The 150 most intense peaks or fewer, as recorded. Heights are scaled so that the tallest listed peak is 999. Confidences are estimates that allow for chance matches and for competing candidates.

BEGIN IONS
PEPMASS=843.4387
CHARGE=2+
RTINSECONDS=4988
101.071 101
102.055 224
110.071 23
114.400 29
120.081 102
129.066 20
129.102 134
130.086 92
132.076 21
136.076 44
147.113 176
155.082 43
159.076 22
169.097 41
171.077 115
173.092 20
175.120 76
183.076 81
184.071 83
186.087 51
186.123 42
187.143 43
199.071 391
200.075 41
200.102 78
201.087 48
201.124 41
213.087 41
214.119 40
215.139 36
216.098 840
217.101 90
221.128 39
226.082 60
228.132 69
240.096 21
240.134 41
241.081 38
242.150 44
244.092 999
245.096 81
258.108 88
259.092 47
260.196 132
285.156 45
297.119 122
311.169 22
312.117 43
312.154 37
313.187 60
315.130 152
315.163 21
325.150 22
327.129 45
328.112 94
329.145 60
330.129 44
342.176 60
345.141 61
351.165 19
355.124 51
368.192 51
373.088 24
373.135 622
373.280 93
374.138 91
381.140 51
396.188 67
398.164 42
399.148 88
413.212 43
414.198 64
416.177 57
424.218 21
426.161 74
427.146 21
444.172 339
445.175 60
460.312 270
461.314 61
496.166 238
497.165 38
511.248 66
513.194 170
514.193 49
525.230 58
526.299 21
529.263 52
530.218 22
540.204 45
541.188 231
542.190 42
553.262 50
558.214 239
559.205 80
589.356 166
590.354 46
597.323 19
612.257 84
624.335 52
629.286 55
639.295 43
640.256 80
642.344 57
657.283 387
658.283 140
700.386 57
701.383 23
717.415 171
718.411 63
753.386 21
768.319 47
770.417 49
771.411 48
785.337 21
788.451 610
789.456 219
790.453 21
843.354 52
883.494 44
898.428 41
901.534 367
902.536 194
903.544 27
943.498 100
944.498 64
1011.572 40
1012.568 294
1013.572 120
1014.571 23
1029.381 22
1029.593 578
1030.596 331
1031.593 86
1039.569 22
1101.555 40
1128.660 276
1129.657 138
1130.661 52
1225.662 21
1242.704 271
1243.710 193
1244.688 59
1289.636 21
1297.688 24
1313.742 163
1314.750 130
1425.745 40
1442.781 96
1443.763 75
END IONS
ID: GE[Carbamidomethyl]EANVQIAQESLLK, low or [Carbamidomethyl]-GEEANVQIAQESLLK, very low
Positional isomers that this scan does not fully resolve.
Neutral mass: 1684.863 Da
Fragment matches under the best match: 101.071 (Imm-Q) | 102.055 (Imm-E) | 129.102 (y1-H2O) | 130.086 (y1-NH3) | 147.113 (y1) | 173.092 (int(EA-CO)) | 183.076 (int(EA-H2O)) | 186.087 (int(AN)) | 186.123 (int(NV-CO)) | 200.102 (int(AQ)) | 201.087 (int(EA)) | 201.124 (int(SL)) | 214.119 (int(NV)) | 216.098 (a2) | 217.101 (a2+i) | 226.082 (b2-H2O) | 228.132 (int(VQ)) | 240.096 (int(QE-H2O)) | 242.150 (int(QI)) | 244.092 (b2) | 245.096 (b2+i) | 258.108 (int(QE)) | 260.196 (y2) | 285.156 (int(ANV)) | 297.119 (int(EAN-H2O)) | 313.187 (int(QIA)) | 315.130 (int(EAN)) | 329.145 (int(AQE)) | 342.176 (int(NVQ)) | 345.141 (a3) | 355.124 (b3-H2O) | 373.135 (b3) | 373.280 (y3) | 374.138 (b3+i) | 413.212 (int(ANVQ)) | 414.198 (int(EANV)) | 416.177 (a4) | 426.161 (b4-H2O) | 444.172 (b4) | 445.175 (b4+i) | 460.312 (y4) | 461.314 (y4+i) | 530.218 (a5) | 540.204 (b5-H2O) | 541.188 (b5-NH3) | 542.190 (b5-NH3+i) | 558.214 (b5) | 589.356 (y5) | 629.286 (a6) | 640.256 (b6-NH3) | 657.283 (b6) | 658.283 (b6+i) | 700.386 (y6-NH3) | 701.383 (y6-NH3+i) | 717.415 (y6) | 718.411 (y6+i) | 768.319 (b7-NH3) | 785.337 (b7) | 788.451 (y7) | 789.456 (y7+i) | 790.453 (y7+2i) | 898.428 (b8) | 901.534 (y8) | 902.536 (y8+i) | 903.544 (y8+2i) | 1012.568 (y9-NH3) | 1013.572 (y9-NH3+i) | 1014.571 (y9-NH3+2i) | 1029.593 (y9) | 1030.596 (y9+i) | 1031.593 (y9+2i) | 1128.660 (y10) | 1129.657 (y10+i) | 1130.661 (y10+2i) | 1242.704 (y11) | 1243.710 (y11+i) | 1313.742 (y12) | 1314.750 (y12+i) | 1425.745 (y13-NH3) | 1442.781 (y13)

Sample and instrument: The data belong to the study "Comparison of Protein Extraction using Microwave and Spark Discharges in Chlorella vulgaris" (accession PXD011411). Species: Chlorella vulgaris. Pellets bead-homogenised in TRIS/NaCl/TCEP buffer with CHAPS rinse; acetone precipitation, TCEP reduction, iodoacetamide alkylation, trypsin digestion, C18 stage-tip desalting; nano-LC reversed-phase C18 245 min gradient on Q Exactive, DDA Top10 HCD, label-free. Experimental condition: material: whole cells; treatment: spark discharge; extract: pellet; time: directly processed. Proteolysis: trypsin. Which instrument and fragmentation? Q Exactive and HCD.